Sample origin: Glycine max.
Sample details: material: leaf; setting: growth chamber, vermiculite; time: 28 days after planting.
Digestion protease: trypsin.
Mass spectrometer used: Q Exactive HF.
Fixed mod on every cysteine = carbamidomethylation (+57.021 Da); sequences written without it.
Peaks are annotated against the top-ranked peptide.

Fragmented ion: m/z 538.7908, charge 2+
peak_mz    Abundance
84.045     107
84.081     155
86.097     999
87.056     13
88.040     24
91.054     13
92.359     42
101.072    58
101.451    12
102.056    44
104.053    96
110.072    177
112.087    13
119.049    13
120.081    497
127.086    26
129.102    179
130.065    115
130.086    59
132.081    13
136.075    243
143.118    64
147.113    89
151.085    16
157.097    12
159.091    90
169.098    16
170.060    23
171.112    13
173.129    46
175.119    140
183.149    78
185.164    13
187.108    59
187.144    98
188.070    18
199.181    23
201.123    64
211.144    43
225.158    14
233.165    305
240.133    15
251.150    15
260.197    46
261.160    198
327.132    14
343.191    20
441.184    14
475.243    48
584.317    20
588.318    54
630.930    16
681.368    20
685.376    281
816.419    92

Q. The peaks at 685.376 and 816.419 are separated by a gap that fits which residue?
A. Observed 131.043, residue mass 131.040, matched to methionine (M).

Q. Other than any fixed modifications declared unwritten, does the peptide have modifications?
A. The answer is no.

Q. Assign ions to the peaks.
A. {"immonium L/I": 86.097, "immonium N": 87.056, "immonium M": 104.053, "immonium R-NH3": 112.087, "immonium F": 120.081, "immonium W": 159.091, "y1": 175.119, "int PL-CO": 183.149, "int PL": 211.144, "a2": 233.165, "b2": 261.160, "y5^2": 343.191, "y3": 475.243, "y4": 588.318, "y5": 685.376, "y6": 816.419}

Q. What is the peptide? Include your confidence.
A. LFMPLWNR
Confidence: highly likely

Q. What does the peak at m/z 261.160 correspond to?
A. At m/z 261.160 the ion is b2, which denotes the first 2 residues (LF), charge 1+.

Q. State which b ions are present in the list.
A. b2.

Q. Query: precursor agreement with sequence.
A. The calculated m/z equals 538.7891; accordingly, the error equals +3.1 ppm.

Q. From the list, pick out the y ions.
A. y1, y3, y4, y5 and y6.